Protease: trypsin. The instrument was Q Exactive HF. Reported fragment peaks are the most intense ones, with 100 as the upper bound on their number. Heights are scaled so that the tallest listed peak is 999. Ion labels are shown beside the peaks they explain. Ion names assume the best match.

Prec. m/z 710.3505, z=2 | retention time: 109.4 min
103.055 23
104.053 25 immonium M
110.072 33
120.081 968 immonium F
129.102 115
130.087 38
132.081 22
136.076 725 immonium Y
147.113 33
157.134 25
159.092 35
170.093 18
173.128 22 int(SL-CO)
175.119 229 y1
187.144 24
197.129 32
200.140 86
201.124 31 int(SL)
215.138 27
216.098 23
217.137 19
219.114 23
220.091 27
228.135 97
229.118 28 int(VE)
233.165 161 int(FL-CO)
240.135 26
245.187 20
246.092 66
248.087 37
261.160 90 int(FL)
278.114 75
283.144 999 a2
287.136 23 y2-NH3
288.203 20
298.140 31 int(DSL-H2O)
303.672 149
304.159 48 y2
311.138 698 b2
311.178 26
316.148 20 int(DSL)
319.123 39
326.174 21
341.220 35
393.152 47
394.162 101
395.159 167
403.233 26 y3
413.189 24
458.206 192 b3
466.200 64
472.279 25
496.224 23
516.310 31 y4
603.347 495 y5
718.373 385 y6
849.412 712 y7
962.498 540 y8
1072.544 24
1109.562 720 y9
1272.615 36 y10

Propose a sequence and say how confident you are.
* FYFLMDSLVER (almost certain)

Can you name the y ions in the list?
y1, y2, y3, y4, y5, y6, y7, y8, y9 and y10.

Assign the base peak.
m/z 283.144 is assigned as a2, that is, the first 2 residues (FY), charge 1+, minus CO.

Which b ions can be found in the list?
b2 and b3.

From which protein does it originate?
DUF1831 domain-containing protein (IGS65_002985, A0AAX1K4L7), residues 97 to 107.